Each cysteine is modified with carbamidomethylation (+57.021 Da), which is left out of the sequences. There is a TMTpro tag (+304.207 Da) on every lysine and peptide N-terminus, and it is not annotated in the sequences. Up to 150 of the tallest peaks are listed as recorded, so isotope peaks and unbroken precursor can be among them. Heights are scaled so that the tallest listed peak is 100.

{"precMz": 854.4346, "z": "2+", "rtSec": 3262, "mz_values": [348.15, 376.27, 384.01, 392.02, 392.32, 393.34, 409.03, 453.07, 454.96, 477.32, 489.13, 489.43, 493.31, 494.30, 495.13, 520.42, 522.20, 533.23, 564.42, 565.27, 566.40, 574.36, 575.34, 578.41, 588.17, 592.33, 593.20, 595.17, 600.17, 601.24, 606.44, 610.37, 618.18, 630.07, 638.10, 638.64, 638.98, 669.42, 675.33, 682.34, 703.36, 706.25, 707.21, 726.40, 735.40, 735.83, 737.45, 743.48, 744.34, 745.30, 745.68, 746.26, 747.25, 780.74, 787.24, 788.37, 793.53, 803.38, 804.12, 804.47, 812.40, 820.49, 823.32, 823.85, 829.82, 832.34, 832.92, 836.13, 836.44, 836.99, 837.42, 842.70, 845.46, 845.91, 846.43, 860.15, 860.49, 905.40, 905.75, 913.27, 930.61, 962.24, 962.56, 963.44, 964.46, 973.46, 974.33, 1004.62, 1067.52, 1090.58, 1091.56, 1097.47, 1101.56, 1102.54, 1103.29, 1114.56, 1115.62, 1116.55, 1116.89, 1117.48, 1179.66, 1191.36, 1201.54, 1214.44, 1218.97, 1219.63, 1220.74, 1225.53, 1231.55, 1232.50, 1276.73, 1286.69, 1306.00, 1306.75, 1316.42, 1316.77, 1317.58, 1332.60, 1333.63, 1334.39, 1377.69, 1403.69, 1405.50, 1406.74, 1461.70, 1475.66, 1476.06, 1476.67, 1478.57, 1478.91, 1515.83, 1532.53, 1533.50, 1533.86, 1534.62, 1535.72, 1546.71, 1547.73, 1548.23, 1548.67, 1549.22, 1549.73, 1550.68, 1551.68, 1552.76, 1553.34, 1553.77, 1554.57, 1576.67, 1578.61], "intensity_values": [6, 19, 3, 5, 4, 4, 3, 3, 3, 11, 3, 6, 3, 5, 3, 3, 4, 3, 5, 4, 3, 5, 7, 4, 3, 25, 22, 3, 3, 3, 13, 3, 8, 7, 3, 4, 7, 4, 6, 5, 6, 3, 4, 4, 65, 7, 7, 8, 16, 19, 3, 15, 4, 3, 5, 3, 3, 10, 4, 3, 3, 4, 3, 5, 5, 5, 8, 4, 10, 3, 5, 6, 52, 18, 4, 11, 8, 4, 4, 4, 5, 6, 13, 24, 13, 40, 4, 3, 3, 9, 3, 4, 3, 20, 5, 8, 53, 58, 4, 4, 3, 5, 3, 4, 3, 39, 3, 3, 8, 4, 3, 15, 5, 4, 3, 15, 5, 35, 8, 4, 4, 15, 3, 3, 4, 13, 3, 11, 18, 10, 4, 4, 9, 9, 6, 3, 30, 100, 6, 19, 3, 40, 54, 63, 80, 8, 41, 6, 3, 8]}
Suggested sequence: ATEEIGGQEWQR (99%)
Monoisotopic mass: 1706.8549 Da
Precursor error: -0.1 ppm
Explained intensity: 24%
Backbone bonds with an ion: 10 of 11
Identified fragments: 376.27 [b1], 477.32 [b2], 578.41 [a3], 601.24 [y4-NH3], 606.44 [b3], 735.40 [b4], 803.38 [y6], 820.49 [a5], 845.46 [prec-H2O^2], 860.49 [y7], 962.56 [b7], 973.46 [y8], 974.33 [y8 M+1], 1090.58 [b8], 1091.56 [b8 M+1], 1102.54 [y9], 1219.63 [b9], 1220.74 [b9 M+1], 1231.55 [y10], 1232.50 [y10 M+1], 1332.60 [y11], 1333.63 [y11 M+1], 1515.83 [b11-H2O], 1533.86 [b11]

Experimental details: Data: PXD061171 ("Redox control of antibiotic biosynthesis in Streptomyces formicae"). This one is from Streptomyces formicae. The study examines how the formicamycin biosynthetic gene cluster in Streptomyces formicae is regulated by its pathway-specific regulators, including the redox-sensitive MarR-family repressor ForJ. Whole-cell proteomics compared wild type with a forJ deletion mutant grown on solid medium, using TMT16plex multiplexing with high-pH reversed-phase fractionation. Protein digestion was performed with trypsin. Measured on Orbitrap Eclipse (CID). Fragments were measured at unit resolution, so match them within 0.5 m/z.